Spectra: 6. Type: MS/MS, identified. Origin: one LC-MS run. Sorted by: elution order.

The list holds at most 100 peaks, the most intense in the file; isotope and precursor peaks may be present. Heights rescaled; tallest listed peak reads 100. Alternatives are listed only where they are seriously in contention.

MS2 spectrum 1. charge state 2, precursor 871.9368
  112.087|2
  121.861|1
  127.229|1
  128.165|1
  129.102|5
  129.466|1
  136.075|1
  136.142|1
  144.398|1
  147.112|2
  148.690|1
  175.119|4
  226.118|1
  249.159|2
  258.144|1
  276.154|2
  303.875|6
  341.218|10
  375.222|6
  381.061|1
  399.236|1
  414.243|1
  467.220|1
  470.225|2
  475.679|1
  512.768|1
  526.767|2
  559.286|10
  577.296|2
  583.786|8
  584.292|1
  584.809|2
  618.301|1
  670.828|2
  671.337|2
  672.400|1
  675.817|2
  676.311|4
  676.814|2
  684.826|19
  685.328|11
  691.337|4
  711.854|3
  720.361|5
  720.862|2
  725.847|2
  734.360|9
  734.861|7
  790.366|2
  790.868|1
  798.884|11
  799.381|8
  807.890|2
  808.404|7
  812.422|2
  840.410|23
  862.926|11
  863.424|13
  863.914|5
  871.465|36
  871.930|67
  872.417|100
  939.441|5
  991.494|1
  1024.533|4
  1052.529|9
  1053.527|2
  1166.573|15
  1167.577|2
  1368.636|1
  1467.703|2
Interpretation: RKEQEHMINW[Oxidation]VEK, probability 90%
Chemical formula: C75H119N23O23S
Share of listed intensity explained: 55%
Precursor neutral mass: 1741.859 Da
What each peak is:
y1	147.112
y2	276.154
y3	375.222
y4	577.296
y5	691.337
b3	414.243
b5	671.337
b6	808.404
b7	939.441
b7^2	470.225
b8	1052.529
b8^2	526.767
b9	1166.573
b9^2	583.786
b10	1368.636
b10^2	684.826
b11	1467.703
b11^2	734.360
b12^2	798.884
y1-18	129.102
y2-18	258.144
y4-18	559.286
b10-18^2	675.817
b10-17^2	676.311
b11-17^2	725.847
b12-17^2	790.366
a8	1024.533
p-18^2	862.926
p^2	871.930
imm R-17	112.087
b9^2 iso1	584.292
b10-17^2 iso1	676.814
b10^2 iso1	685.328
b11^2 iso1	734.861
b12-17^2 iso1	790.868
b12^2 iso1	799.381
p-18^2 iso1	863.424
b8 iso1	1053.527
b9 iso1	1167.577

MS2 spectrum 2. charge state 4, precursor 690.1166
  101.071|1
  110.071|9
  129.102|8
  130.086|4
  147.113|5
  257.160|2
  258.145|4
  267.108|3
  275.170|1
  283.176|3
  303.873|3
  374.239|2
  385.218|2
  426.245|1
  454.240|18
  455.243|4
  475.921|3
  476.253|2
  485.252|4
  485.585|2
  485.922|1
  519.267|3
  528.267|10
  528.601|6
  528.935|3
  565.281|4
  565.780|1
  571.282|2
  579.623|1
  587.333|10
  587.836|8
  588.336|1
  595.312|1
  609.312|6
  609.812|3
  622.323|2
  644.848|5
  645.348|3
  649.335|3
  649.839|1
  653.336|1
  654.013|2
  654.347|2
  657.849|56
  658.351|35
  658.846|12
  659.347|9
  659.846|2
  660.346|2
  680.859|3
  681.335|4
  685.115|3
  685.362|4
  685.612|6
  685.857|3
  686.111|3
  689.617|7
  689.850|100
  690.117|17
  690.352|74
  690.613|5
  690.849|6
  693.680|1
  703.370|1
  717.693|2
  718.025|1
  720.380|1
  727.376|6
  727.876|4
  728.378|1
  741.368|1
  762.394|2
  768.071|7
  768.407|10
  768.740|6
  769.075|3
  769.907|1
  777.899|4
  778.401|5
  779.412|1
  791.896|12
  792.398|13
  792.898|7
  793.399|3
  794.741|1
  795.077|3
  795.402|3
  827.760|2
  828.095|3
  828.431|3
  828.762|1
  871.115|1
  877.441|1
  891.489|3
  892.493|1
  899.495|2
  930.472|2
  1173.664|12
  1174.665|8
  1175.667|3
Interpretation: RAPEPRPEFHVHEPGKLQFEVQK with an M+2 precursor, probability 99%
Chemical formula: C125H191N37O34
Share of listed intensity explained: 41%
Precursor neutral mass: 2756.437 Da (M+2 peak)
What each peak is:
y1	147.113
y2	275.170
y3	374.239
y6	778.401
y7	891.489
y10	1173.664
y10^2	587.333
y12^2	720.380
y19^3	768.071
b4	454.240
b10^2	609.312
b12^2	727.376
b12^3	485.252
b13^2	791.896
b13^3	528.267
b15^3	579.623
b16^3	622.323
b20^3	794.741
b21^3	827.760
y1-18	129.102
y1-17	130.086
y2-18	257.160
y2-17	258.145
a4	426.245
p-18^4	685.115
p-17^4	685.362
p^4	689.617
internal-HE	267.108
internal-PGK	283.176
imm Q	101.071
imm H	110.071
b4 iso1	455.243
b12^3 iso1	485.585
b12^3 iso2	485.922
b13^3 iso1	528.601
b13^3 iso2	528.935
y10^2 iso1	587.836
y10^2 iso2	588.336
b10^2 iso1	609.812
p-17^4 iso1	685.612
p-17^4 iso2	685.857
p-17^4 iso3	686.111
b12^2 iso1	727.876
b12^2 iso2	728.378
y19^3 iso1	768.407
y19^3 iso2	768.740
y19^3 iso3	769.075
b13^2 iso1	792.398
b13^2 iso2	792.898
b13^2 iso3	793.399
b20^3 iso1	795.077
b21^3 iso1	828.095
b21^3 iso2	828.431
b21^3 iso3	828.762
y7 iso1	892.493
y10 iso1	1174.665
y10 iso2	1175.667

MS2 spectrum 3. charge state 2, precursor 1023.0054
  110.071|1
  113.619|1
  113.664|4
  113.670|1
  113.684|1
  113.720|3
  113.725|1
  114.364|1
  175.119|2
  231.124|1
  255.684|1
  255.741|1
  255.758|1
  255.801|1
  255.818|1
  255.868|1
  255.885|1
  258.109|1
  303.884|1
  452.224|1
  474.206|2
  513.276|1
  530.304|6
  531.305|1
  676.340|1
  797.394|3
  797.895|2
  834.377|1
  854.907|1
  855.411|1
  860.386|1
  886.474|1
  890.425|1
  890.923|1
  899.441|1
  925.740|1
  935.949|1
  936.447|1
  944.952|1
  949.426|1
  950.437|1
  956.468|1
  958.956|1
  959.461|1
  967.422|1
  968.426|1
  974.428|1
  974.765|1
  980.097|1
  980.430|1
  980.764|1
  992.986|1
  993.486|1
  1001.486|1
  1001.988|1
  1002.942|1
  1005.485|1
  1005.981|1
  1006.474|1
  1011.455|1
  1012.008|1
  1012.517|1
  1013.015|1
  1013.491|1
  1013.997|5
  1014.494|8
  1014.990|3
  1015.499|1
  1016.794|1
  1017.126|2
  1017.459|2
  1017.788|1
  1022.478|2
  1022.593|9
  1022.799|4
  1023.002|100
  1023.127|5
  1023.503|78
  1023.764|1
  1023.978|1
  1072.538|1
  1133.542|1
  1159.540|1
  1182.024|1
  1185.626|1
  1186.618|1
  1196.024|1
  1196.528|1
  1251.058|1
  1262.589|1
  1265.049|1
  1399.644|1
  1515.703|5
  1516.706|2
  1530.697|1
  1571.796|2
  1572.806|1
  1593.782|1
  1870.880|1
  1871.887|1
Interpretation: KHADSVAELGEQIDNLQR and a sodium ion in place of a proton (+21.982 Da), position not fixed by the fragments, probability 90%
Precursor neutral mass: 2043.996 Da
What each peak is:
y1	175.119
y4	530.304
y7	886.474
y9	1072.538
y10	1185.626
y14	1593.782
y14^2	797.394
y15^2	854.907
y16^2	890.425
y17^2	958.956
b4	452.224
b8	860.386
b11	1159.540
b14	1515.703
b17	1870.880
b17^2	935.949
y4-17	513.276
p-18^2	1013.997
p-17^2	1014.494
p^2	1023.002
internal-EQ	258.109
imm H	110.071
y4 iso1	531.305
y14^2 iso1	797.895
y15^2 iso1	855.411
y16^2 iso1	890.923
b17^2 iso1	936.447
y17^2 iso1	959.461
p-17^2 iso1	1014.990
p-17^2 iso2	1015.499
p^2 iso1	1023.503
b14 iso1	1516.706
b17 iso1	1871.887

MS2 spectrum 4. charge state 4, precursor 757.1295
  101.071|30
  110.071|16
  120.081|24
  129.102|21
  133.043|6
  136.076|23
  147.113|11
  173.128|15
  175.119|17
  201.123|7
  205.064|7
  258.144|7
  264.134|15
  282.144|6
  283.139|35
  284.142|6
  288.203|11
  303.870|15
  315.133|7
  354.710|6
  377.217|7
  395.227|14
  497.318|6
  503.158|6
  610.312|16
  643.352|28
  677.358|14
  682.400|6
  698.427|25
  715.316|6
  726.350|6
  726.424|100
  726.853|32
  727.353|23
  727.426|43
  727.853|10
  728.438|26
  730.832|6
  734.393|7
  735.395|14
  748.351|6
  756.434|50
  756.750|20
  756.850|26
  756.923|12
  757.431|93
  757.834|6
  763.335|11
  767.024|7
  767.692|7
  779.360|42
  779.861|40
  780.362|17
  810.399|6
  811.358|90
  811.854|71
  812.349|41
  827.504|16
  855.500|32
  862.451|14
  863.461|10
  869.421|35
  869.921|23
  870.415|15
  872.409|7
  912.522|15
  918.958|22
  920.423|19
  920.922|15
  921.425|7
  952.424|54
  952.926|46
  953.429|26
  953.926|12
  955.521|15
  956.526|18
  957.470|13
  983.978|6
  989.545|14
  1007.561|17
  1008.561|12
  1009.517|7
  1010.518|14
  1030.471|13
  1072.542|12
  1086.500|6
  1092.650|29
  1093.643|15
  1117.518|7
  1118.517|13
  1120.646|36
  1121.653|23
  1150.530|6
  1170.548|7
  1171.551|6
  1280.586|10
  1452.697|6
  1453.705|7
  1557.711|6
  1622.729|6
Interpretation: VRLQTQPPSLPGQPPM[Oxidation]YSGTFDC[Carbamidomethyl]FRK with an M+2 precursor, probability 95%
Chemical formula: C134H207N37O39S2
Share of listed intensity explained: 55%
Precursor neutral mass: 3024.489 Da (M+2 peak)
What each peak is:
y1	147.113
y4	610.312
y6	872.409
y8	1030.471
y9	1117.518
y10	1280.586
y13^2	811.358
y16^2	952.424
b4	497.318
b6	726.424
b9	1007.561
b10	1120.646
y1-18	129.102
y13-64	1557.711
y13-64^2	779.360
y16-64^2	920.423
y25-18^2	1453.705
b2-17^2	120.081
b6-18^2	354.710
b9-18	989.545
a6	698.427
a10	1092.650
internal-PPS-18	264.134
internal-PPS	282.144
internal-PGQ	283.139
internal-PPSL	395.227
imm Q	101.071
imm C(cam)	133.043
imm Y	136.076
internal-PGQ iso1	284.142
b6 iso1	727.426
y13-64^2 iso1	779.861
y13-64^2 iso2	780.362
y13^2 iso1	811.854
y13^2 iso2	812.349
y16-64^2 iso1	920.922
y16-64^2 iso2	921.425
y16^2 iso1	952.926
y16^2 iso2	953.429
y16^2 iso3	953.926
b9 iso1	1008.561
y9 iso1	1118.517
b10 iso1	1121.653

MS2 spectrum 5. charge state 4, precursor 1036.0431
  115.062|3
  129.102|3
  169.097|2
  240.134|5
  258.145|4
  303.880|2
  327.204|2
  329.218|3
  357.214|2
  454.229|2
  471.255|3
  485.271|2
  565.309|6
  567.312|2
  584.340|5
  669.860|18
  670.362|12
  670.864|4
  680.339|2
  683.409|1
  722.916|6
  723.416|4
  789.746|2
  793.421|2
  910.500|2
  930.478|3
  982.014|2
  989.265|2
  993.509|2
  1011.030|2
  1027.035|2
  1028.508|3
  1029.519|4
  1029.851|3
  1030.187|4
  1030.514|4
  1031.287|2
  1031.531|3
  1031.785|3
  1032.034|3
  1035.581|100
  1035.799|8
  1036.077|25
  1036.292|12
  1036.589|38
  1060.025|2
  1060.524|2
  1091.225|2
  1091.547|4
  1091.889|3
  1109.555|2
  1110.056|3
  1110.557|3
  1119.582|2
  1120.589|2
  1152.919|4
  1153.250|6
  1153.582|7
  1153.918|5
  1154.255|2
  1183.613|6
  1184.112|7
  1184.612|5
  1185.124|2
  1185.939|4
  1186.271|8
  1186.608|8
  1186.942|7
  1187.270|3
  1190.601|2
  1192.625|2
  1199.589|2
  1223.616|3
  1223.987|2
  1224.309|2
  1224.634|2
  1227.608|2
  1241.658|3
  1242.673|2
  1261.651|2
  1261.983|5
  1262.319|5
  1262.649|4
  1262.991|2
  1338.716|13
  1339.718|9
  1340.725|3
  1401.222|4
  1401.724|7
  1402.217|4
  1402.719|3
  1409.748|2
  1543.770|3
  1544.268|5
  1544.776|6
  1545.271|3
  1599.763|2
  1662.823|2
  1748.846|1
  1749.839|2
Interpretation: VSAVNIVGQGKPSFC[Carbamidomethyl]TKPITC[Carbamidomethyl]KDELAPPTLHLDFRDK with an M+2 precursor, probability 99%
Chemical formula: C183H296N50O55S2
Share of listed intensity explained: 48%
Precursor neutral mass: 4140.143 Da (M+2 peak)
What each peak is:
y4	565.309
y5	680.339
y6	793.421
y7	930.478
y10	1241.658
y11	1338.716
y11^2	669.860
y12	1409.748
y20^2	1183.613
y26^2	1543.770
y26^3	1029.519
y28^3	1091.225
y30^3	1152.919
y31^3	1185.939
y33^3	1261.651
b3	258.145
b4	357.214
b5	471.255
b6	584.340
b7	683.409
b26^2	1401.222
y1-18	129.102
b2-18	169.097
b3-18	240.134
b5-17	454.229
b6-17	567.312
a4	329.218
p-17^4	1031.287
internal-VNI	327.204
y11^2 iso1	670.362
y11^2 iso2	670.864
y26^3 iso1	1029.851
y26^3 iso2	1030.187
y26^3 iso3	1030.514
p-17^4 iso1	1031.531
p-17^4 iso2	1031.785
p-17^4 iso3	1032.034
y30^3 iso1	1153.250
y30^3 iso2	1153.582
y30^3 iso3	1153.918
y20^2 iso1	1184.112
y20^2 iso2	1184.612
y20^2 iso3	1185.124
y31^3 iso1	1186.271
y31^3 iso2	1186.608
y31^3 iso3	1186.942
y33^3 iso1	1261.983
y33^3 iso2	1262.319
y33^3 iso3	1262.649
y11 iso1	1339.718
y11 iso2	1340.725
b26^2 iso1	1401.724
b26^2 iso2	1402.217
b26^2 iso3	1402.719
y26^2 iso1	1544.268
y26^2 iso2	1544.776
y26^2 iso3	1545.271

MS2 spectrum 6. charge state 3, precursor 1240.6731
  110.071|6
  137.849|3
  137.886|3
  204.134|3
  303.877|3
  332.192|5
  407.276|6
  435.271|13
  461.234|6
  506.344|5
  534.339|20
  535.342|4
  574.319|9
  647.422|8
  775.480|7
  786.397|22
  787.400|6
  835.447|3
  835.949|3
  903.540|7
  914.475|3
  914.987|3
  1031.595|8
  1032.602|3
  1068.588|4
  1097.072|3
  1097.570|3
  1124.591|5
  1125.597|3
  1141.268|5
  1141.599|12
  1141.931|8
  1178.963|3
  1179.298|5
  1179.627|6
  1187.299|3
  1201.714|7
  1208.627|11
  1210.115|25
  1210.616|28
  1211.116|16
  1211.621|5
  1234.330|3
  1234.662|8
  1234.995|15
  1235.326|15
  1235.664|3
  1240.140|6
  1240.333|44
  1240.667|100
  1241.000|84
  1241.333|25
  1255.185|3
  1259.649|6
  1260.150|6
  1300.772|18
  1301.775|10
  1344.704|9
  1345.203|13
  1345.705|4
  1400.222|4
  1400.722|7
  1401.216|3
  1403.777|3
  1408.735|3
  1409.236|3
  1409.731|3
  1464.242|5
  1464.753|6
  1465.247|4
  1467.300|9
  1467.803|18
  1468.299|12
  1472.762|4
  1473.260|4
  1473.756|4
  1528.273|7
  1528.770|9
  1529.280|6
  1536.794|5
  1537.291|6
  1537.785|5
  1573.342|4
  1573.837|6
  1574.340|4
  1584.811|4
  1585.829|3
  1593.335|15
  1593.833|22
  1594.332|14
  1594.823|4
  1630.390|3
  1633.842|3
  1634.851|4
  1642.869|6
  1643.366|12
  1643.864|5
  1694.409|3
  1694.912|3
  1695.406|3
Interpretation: LALHVLQQQGLVPEHVESRPLYSPLQPDIEQGK with an M+1 precursor, probability 99%
Chemical formula: C167H268N46O50
Share of listed intensity explained: 93%
Precursor neutral mass: 3718.997 Da (M+1 peak)
What each peak is:
y2	204.134
y3	332.192
y4	461.234
y5	574.319
y7	786.397
y10	1124.591
y14	1584.811
y16^2	914.475
y19^2	1097.072
y21^2	1210.115
y22^2	1259.649
y24^2	1344.704
y25^2	1408.735
y26^2	1472.762
y27^2	1536.794
y28^2	1593.335
y29^2	1642.869
y30^3	1141.268
y31^3	1178.963
b4	435.271
b5	534.339
b6	647.422
b7	775.480
b8	903.540
b9	1031.595
b11	1201.714
b12	1300.772
b26^2	1467.300
b28^2	1573.342
b30^2	1694.409
y25-17^2	1400.222
y26-17^2	1464.242
y27-17^2	1528.273
a4	407.276
a5	506.344
p-18^3	1234.330
p-17^3	1234.662
p^3	1240.333
imm H	110.071
b5 iso1	535.342
y7 iso1	787.400
b9 iso1	1032.602
y19^2 iso1	1097.570
y10 iso1	1125.597
y30^3 iso1	1141.599
y30^3 iso2	1141.931
y31^3 iso1	1179.298
y31^3 iso2	1179.627
y21^2 iso1	1210.616
y21^2 iso2	1211.116
y21^2 iso3	1211.621
p-17^3 iso1	1234.995
p-17^3 iso2	1235.326
p-17^3 iso3	1235.664
p^3 iso1	1240.667
p^3 iso2	1241.000
p^3 iso3	1241.333
y22^2 iso1	1260.150
b12 iso1	1301.775
y24^2 iso1	1345.203
y24^2 iso2	1345.705
y25-17^2 iso1	1400.722
y25-17^2 iso2	1401.216
y25^2 iso1	1409.236
y25^2 iso2	1409.731
y26-17^2 iso1	1464.753
y26-17^2 iso2	1465.247
b26^2 iso1	1467.803
b26^2 iso2	1468.299
y26^2 iso1	1473.260
y26^2 iso2	1473.756
y27-17^2 iso1	1528.770
y27-17^2 iso2	1529.280
y27^2 iso1	1537.291
y27^2 iso2	1537.785
b28^2 iso1	1573.837
b28^2 iso2	1574.340
y28^2 iso1	1593.833
y28^2 iso2	1594.332
y28^2 iso3	1594.823
y29^2 iso1	1643.366
y29^2 iso2	1643.864
b30^2 iso1	1694.912
b30^2 iso2	1695.406

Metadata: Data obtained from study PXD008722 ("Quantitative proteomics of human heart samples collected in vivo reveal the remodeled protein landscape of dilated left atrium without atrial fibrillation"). Sample from Homo sapiens. Protease for the digest: trypsin. Setup: Q Exactive, HCD.